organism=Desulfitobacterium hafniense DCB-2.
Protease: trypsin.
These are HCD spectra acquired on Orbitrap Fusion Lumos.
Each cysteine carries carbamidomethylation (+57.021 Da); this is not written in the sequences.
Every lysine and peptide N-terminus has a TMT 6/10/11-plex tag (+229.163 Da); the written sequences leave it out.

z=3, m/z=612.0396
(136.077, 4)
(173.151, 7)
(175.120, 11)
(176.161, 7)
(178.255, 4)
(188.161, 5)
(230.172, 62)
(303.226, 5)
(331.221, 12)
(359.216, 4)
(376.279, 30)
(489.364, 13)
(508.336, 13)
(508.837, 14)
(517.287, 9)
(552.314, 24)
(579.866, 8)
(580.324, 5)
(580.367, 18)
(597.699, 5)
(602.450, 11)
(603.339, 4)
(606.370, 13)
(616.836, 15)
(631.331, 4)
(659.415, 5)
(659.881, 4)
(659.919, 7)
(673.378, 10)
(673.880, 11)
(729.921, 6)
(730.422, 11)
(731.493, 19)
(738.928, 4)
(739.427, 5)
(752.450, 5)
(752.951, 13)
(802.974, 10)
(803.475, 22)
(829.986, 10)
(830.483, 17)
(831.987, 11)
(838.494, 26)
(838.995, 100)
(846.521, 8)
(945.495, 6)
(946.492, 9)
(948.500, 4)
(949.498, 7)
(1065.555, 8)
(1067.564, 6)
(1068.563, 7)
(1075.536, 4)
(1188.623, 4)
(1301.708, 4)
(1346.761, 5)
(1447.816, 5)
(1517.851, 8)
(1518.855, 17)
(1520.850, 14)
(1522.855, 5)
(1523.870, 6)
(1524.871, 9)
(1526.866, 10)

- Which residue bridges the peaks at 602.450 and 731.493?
  The residue matching the gap of 129.043 is glutamate (E), residue mass 129.043.

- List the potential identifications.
  #1 TGENKDELLK (confidence 99%)

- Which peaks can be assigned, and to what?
  230.172 (tag ion) | 376.279 (y1) | 552.314 (b6++) | 731.493 (y4) | 616.836 (b7++) | 489.364 (y2) | 606.370 (p-NH3+++) | 331.221 (b1) | 673.880 (b8++ iso1) | 602.450 (y3) | 673.378 (b8++) | 517.287 (b3) | 846.521 (y5) | 659.919 (y7++ iso1) | 729.921 (b9++) | 752.450 (y9++) | 659.415 (y7++) | 303.226 (a1) | 631.331 (b4) | 603.339 (a4)